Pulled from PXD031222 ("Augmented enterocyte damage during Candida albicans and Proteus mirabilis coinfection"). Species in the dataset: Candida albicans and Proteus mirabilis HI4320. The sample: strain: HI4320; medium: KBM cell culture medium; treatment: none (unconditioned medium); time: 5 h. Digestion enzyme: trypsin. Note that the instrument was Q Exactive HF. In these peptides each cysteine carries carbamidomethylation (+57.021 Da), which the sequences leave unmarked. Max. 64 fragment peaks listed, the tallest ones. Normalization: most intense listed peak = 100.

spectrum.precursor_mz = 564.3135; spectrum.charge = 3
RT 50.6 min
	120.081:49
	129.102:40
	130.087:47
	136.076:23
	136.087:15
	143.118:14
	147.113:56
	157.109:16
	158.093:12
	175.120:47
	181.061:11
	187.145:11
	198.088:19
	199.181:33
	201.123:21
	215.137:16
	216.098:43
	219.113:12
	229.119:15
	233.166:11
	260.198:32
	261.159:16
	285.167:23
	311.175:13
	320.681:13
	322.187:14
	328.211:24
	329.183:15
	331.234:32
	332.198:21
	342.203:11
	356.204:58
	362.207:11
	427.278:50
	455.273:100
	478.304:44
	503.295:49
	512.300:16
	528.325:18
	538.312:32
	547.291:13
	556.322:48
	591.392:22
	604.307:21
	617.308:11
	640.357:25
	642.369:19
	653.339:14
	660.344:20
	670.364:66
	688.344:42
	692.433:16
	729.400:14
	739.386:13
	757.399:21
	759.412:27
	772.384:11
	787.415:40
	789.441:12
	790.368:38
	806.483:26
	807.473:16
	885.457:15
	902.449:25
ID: RQAVTNSQNTLFAIK [0.99]
Precursor mass error: +1.4 ppm
Cleavages seen: 13 of 14
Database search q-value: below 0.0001
Protein's organism: Proteus mirabilis
Precursor neutral mass: 1689.919 Da
Stretches of unproven order: R1-Q2
Fragment annotation: immonium F (120.081), y(1)-H2O (129.102), y(1)-NH3 (130.087), y(1) (147.113), internal TL-CO (187.145), internal TN-H2O (198.088), internal VT (201.123), internal TL (215.137), internal TN (216.098), internal FA (219.113), internal LF-CO (233.166), y(2) (260.198), internal LF (261.159), b(2) (285.167), internal NTL-H2O (311.175), a(3) (328.211), internal NTL (329.183), y(3) (331.234), internal LFA (332.198), b(3) (356.204), internal TLF (362.207), a(4) (427.278), b(4) (455.273), y(4) (478.304), a(5) (528.325), b(5)-H2O (538.312), b(5) (556.322), y(5) (591.392), a(6) (642.369), b(6)-NH3 (653.339), b(6) (670.364), y(6) (692.433), a(7) (729.400), b(7)-H2O (739.386), b(7) (757.399), y(14)-NH3++ (759.412), y(7) (806.483), b(8) (885.457)
Further peaks fit a co-eluting peptide: LIDFHGGTLR [z=2] - y(1) (175.120), b(3) (342.203), y(5) (503.295), y(6) (640.357), y(8) (902.449)